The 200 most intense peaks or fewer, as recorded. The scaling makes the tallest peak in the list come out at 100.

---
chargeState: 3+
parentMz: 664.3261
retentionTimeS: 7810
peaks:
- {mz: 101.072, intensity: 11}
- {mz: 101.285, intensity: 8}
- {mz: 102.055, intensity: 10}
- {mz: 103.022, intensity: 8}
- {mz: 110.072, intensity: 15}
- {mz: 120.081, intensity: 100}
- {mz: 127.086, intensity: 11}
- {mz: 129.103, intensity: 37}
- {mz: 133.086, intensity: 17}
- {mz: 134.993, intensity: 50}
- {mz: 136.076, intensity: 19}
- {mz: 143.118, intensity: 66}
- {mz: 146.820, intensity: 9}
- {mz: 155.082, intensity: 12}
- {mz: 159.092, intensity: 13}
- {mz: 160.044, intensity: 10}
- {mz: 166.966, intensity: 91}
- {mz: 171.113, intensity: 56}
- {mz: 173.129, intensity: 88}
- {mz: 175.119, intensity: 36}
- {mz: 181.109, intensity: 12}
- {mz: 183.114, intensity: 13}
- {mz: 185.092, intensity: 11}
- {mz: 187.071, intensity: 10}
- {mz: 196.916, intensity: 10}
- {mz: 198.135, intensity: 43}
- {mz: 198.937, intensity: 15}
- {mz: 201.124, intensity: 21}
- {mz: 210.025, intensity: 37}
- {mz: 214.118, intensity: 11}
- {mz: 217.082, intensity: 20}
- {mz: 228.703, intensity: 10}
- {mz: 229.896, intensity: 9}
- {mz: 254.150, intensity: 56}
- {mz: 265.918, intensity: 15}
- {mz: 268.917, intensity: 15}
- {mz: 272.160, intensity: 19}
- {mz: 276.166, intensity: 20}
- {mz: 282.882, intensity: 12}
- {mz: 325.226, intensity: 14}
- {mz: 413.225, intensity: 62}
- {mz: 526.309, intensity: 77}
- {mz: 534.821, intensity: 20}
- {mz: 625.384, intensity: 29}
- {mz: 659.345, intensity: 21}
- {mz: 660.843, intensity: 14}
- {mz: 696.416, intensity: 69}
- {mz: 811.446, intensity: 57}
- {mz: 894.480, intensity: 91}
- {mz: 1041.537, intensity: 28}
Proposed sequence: VATVTDANNFM[+15.9949]DAVLHTR [almost certain, 99%]
PTMs: oxidation on M11
Molecular formula: C84H135N25O29S
Mass error: -0.7 ppm
Intensity explained: 60%
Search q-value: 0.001
Measured neutral mass: 1989.956 Da
Termini: one end was not made by the enzyme
Order taken from the database: V1-A2, V4-M11
Labelled peaks:
* 120.081 = imm F
* 894.480 = y8-CH4SO+
* 173.129 = int TV-CO
* 526.309 = y4+
* 696.416 = y6+
* 143.118 = a2+
* 413.225 = y3+
* 811.446 = y7+
* 171.113 = b2+
* 254.150 = b3-H2O+
* 175.119 = y1+
* 625.384 = y5+
* 201.124 = int TV
* 217.082 = int TD
* 276.166 = y2+
* 272.160 = b3+
* 110.072 = imm H
* 183.114 = int TV-H2O
* 187.071 = int DA

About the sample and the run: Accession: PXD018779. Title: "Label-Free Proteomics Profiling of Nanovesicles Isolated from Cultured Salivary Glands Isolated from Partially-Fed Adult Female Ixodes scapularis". Sample organism: Ixodes scapularis. Sample details: material: salivary gland extracellular vesicles; time: partially fed adult female, 24 hours ex vivo culture; medium: L15C300 vesicle-free medium; extract: sucrose gradient vesicle fraction. The proteins had been digested by trypsin. The peptides were measured on Q Exactive HF.